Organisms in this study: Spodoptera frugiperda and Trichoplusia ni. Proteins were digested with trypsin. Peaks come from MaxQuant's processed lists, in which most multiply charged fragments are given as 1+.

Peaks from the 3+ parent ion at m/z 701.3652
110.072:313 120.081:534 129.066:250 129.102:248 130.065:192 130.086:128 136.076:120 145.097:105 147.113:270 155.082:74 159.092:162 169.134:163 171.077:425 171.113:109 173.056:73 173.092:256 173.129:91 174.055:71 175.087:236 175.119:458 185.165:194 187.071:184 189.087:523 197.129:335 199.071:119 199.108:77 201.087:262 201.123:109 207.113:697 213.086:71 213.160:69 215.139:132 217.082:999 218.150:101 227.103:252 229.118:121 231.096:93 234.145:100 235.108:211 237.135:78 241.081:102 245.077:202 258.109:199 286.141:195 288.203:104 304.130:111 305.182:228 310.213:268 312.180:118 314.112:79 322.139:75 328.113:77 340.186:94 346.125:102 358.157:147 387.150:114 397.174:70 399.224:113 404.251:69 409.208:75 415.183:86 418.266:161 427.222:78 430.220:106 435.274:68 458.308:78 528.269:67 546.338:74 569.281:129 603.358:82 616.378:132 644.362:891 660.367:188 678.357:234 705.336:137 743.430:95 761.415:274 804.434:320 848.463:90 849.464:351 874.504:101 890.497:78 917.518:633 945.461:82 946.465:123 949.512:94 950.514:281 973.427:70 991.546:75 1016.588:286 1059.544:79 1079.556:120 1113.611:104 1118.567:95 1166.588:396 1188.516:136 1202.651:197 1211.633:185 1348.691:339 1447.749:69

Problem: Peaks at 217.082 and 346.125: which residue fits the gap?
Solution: The match is glutamate (E): gap 129.043, residue mass 129.043.

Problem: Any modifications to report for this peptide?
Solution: No, nothing to report.

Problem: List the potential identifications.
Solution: TDEPVIVHGYTFVPEISAK (almost certain)

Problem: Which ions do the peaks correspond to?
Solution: 217.082 -> b(2); 644.362 -> y(6); 120.081 -> immonium F; 189.087 -> a(2); 1348.691 -> y(12); 110.072 -> immonium H; 147.113 -> y(1); 310.213 -> int PVI; 129.102 -> y(1)-18; 305.182 -> y(3); 1211.633 -> y(11); 418.266 -> y(4); 358.157 -> int HGY; 130.086 -> y(1)-17; 136.076 -> immonium Y; 199.071 -> b(2)-18; 304.130 -> int GYT-18; 201.123 -> y(2)-17; 346.125 -> b(3); 218.150 -> y(2); 743.430 -> y(7); 340.186 -> int PEI; 603.358 -> int PVIVHG; 890.497 -> y(8); 427.222 -> int PEIS; 328.113 -> b(3)-18; 322.139 -> int GYT; 991.546 -> y(9); 546.338 -> int PVIVH; 1447.749 -> y(13)